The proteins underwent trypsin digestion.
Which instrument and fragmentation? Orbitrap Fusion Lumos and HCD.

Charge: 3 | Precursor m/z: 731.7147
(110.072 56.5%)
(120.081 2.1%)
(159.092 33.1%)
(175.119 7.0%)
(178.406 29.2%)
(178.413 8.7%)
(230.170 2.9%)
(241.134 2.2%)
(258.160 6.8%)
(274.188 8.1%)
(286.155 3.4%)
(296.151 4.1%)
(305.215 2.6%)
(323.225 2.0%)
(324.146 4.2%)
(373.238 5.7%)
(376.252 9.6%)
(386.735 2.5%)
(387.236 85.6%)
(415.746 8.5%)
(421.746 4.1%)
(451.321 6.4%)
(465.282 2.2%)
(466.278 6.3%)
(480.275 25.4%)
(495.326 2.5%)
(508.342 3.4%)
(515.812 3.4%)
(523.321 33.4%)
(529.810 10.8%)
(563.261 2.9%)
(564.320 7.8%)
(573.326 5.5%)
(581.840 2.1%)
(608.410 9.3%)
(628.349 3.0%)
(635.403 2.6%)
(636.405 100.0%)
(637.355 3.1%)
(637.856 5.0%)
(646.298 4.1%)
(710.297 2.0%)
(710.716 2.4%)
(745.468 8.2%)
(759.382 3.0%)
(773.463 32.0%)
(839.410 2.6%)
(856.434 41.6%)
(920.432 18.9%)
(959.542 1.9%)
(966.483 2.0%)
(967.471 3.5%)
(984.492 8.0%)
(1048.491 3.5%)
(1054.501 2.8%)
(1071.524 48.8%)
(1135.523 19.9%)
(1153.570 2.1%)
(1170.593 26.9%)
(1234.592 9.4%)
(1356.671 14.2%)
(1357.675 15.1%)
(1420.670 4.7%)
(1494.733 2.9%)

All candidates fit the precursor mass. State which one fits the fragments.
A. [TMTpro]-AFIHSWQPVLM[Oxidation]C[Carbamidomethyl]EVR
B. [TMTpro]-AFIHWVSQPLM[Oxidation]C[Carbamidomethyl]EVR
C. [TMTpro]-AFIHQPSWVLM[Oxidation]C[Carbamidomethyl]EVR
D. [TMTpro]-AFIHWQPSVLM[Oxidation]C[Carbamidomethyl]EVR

B.

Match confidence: confident, 99%
Identified fragments: imm(H) (110.072) | imm(F) (120.081) | imm(W) (159.092) | y1+ (175.119) | int WV-CO (258.160) | y2+ (274.188) | int WV (286.155) | int HW-CO (296.151) | cleaved tag (305.215) | int HW (324.146) | b1+ (376.252) | b4++ (387.236) | b5++ (480.275) | a2+ (495.326) | b2+ (523.321) | b6++ (529.810) | y4+ (563.261) | b7-H2O++ (564.320) | b7++ (573.326) | a3+ (608.410) | b8-H2O++ (628.349) | b3+ (636.405) | b8++ (637.355) | y5-CH4SO+ (646.298) | y5+ (710.297) | a4+ (745.468) | y6-CH4SO+ (759.382) | b4+ (773.463) | y7-CH4SO+ (856.434) | y7+ (920.432) | b5+ (959.542) | y8-CH4SO+ (984.492) | y8+ (1048.491) | y9-CH4SO+ (1071.524) | y9+ (1135.523) | y10-CH4SO+ (1170.593) | y10+ (1234.592) | y11-CH4SO+ (1356.671) | y11-CH4SO+ isotope (1357.675) | y11+ (1420.670)